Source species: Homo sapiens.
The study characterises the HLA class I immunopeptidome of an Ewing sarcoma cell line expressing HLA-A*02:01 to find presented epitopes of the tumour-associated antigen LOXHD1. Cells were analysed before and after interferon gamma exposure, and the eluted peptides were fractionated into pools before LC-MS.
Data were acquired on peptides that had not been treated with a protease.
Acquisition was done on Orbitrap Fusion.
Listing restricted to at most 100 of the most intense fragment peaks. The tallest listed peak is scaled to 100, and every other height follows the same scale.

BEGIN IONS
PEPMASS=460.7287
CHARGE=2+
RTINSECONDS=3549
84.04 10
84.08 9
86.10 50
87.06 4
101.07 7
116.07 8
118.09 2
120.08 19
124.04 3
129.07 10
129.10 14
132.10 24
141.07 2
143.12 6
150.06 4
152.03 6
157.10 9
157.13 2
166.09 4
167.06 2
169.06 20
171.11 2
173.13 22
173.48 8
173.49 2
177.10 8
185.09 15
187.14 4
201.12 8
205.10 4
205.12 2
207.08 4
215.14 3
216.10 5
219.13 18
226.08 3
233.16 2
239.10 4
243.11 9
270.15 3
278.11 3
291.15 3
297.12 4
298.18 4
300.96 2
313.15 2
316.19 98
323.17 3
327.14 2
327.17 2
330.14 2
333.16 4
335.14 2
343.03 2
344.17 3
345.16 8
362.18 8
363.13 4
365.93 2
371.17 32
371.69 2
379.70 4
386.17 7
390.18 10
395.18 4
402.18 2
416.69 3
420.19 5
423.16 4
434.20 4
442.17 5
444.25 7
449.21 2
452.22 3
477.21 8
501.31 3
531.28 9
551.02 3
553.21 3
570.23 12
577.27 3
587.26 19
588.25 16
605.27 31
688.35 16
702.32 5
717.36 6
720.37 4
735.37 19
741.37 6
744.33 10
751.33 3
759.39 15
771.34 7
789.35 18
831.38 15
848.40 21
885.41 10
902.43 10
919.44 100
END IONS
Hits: {"GQGFSQPSL": "near certain"}
Precursor error: +3.1 ppm
Matched intensity: 50%
Backbone bonds with an ion: 7 of 8
Protein match: Prolyl endopeptidase-like (PREPL, Q4J6C6)
Protein's organism: Homo sapiens
Fragment annotation:
y3: 316.19
imm(L/I): 86.10
b6: 605.27
y1: 132.10
b2-NH3: 169.06
imm(F): 120.08
y7: 735.37
b6-H2O: 587.26
b8: 789.35
y2: 219.13
b6-NH3: 588.25
internal-PS: 185.09
b4: 390.18
y5: 531.28
internal-PS-CO: 157.10
b3: 243.11
y2-H2O: 201.12
a4: 362.18
internal-GF-CO: 177.10
b5: 477.21
y4: 444.25
imm(Q): 101.07
b8-H2O: 771.34
y7-H2O: 717.36
internal-SQ: 216.10
b7: 702.32
internal-QGFS: 420.19
internal-QGF: 333.16
y3-H2O: 298.18
internal-GF: 205.10
b3-NH3: 226.08
a6: 577.27
internal-SQP: 313.15
a5: 449.21